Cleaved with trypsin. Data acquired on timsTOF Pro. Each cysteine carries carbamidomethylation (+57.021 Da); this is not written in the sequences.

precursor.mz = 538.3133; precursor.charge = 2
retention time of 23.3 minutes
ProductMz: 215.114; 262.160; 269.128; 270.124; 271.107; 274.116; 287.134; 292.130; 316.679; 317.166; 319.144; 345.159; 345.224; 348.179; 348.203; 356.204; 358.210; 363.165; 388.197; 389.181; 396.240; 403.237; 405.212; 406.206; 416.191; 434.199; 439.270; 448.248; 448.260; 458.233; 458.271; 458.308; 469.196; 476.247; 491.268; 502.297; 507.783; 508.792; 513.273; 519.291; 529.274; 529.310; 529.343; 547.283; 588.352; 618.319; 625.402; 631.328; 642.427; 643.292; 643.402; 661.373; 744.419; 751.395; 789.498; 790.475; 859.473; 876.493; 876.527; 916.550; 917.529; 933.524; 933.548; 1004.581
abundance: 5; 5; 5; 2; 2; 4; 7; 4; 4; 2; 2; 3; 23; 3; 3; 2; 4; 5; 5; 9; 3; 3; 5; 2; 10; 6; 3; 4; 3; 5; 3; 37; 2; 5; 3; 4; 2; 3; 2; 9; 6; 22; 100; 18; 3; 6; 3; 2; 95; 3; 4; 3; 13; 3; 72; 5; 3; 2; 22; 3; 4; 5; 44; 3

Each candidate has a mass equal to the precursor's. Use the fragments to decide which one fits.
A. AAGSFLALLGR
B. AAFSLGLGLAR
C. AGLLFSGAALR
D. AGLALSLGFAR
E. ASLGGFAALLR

Answer: A

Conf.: 0.99
Annotated peaks: 215.114: y2-NH3; 269.128: b4-H2O; 274.116: int GSF-H2O; 287.134: b4; 292.130: int GSF; 345.224: y3; 363.165: int AGSF; 405.212: int GSFL; 406.206: a5; 416.191: b5-H2O; 434.199: b5; 458.271: y9-H2O(2+); 458.308: y4; 519.291: a6; 529.274: b6-H2O; 529.310: precursor-H2O(2+); 529.343: y5; 547.283: b6; 618.319: b7; 625.402: y6-NH3; 642.427: y6; 789.498: y7; 876.527: y8; 933.548: y9; 1004.581: y10